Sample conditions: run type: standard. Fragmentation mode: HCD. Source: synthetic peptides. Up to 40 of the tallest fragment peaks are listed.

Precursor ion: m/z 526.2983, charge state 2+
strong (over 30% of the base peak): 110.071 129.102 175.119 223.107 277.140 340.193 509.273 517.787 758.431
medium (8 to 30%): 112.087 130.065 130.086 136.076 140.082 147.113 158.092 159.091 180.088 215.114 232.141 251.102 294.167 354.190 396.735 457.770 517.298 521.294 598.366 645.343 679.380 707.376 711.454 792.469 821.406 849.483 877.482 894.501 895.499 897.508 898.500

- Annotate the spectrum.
  175.119 -> y1, 517.787 -> precursor-17^2, 758.431 -> y6, 110.071 -> imm H, 277.140 -> b2-17, 897.508 -> y7-17, 707.376 -> b5, 645.343 -> y5, 158.092 -> y1-17, 877.482 -> b7, 112.087 -> imm R-17, 517.298 -> precursor-18^2, 457.770 -> y7^2, 521.294 -> b4, 679.380 -> a5, 354.190 -> b5^2, 294.167 -> b2, 159.091 -> imm W, 215.114 -> y2-17, 232.141 -> y2, 849.483 -> a7

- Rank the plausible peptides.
  * HRLNWLGR - confident, 99%